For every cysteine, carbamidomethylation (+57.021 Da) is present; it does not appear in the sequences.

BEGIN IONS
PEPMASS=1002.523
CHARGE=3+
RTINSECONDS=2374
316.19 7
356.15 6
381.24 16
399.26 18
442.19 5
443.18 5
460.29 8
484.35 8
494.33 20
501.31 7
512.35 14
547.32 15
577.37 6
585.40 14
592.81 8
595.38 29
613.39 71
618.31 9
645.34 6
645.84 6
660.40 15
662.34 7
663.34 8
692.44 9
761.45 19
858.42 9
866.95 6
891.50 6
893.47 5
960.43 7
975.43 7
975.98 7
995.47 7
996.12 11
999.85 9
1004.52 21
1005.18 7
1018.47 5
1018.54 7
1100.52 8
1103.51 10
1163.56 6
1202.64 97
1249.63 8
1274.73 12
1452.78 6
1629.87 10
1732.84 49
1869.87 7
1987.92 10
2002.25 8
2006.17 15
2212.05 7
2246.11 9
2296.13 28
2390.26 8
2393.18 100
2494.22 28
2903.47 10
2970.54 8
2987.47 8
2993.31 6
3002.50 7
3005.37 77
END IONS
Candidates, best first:
- ALLTITPPPPCLPEESSPSQETLSTALR, 0.90
Modifications: only the fixed ones; Formula: C131H217N33O45S; Share of listed intensity explained: 60%; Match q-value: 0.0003; Organism: Mus musculus; Observed mass: 3004.547 Da; Residues whose order the peaks leave open: A1-T4, P8-L12, P13-E15, P18-S19, Q20-E21, T25-R28
Interpreted peaks:
ion	m/z
int. PEE	356.15
b4-18	381.24
b4	399.26
int. PSQE	442.19
int. PEES	443.18
y4	460.29
a5	484.35
b5-18	494.33
b5	512.35
y5	547.32
a6	585.40
y11-18^2	592.81
b6-18	595.38
b6	613.39
y12^2	645.34
y12^2 isotope	645.84
y6	660.40
int. PPPPCL	662.34
b7-18	692.44
y7	761.45
y9	1018.54
y11	1202.64
b12	1274.73
b15	1629.87
y18-17	1987.92
y21	2296.13
y22	2393.18
y23	2494.22

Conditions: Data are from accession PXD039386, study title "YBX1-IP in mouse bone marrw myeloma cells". Material from Mus musculus was analysed. Recorded for this sample: material: bone marrow myeloma cells; treatment: immunoprecipitation with anti-YBX1 antibody; extract: YBX1 immunoprecipitate, in-gel trypsin digest. The peptides result from digestion with trypsin. MS2 spectra: CID, acquired on Q Exactive HF.